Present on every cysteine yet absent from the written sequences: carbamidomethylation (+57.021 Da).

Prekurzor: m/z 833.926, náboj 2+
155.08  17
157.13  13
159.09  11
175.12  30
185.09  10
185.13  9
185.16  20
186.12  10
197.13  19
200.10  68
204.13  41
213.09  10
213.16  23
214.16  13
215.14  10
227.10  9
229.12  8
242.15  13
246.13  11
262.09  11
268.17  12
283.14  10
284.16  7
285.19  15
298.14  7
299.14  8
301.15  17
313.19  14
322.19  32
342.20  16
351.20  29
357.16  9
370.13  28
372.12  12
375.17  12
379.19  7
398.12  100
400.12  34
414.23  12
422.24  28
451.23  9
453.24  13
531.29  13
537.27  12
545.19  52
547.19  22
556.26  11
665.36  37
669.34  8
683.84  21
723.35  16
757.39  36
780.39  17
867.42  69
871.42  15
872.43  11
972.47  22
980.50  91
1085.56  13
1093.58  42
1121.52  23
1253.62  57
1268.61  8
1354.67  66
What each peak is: 175.12: y1, 200.10: b3, 285.19: a4, 313.19: b4, 322.19: y2, 357.16: LTC-H2O internal, 375.17: LTC internal, 414.23: b5, 451.23: y3, 556.26: b6-H2O, 665.36: y5, 669.34: b7-H2O, 780.39: y6, 867.42: y7, 980.50: y8, 1093.58: y9, 1253.62: y10, 1354.67: y11
Shortlist:
1. GAALTCILSDTLEFR 99%
PTMs: only the fixed ones; Molecular formula: C72H119N19O24S; Calculated monoisotopic mass: 1665.8396 Da; Cleavages seen: 11 of 14; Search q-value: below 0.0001; Neutral mass: 1665.837 Da

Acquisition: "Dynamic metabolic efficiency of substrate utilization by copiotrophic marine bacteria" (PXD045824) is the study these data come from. Species in the dataset: Alteromonas macleodii and Ruegeria pomeroyi DSS-3. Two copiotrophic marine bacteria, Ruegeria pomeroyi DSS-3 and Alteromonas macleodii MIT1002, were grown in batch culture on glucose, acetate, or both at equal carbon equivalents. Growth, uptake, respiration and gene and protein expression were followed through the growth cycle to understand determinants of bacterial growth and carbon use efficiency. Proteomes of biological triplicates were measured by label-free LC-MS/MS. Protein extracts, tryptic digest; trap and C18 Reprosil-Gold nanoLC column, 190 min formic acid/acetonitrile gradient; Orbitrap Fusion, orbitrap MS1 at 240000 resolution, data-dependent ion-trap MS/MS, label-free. Recorded for this sample: strain: DSS-3; material: cells; medium: acetate. Peptides were produced with trypsin as the protease. Source instrument: Orbitrap Fusion.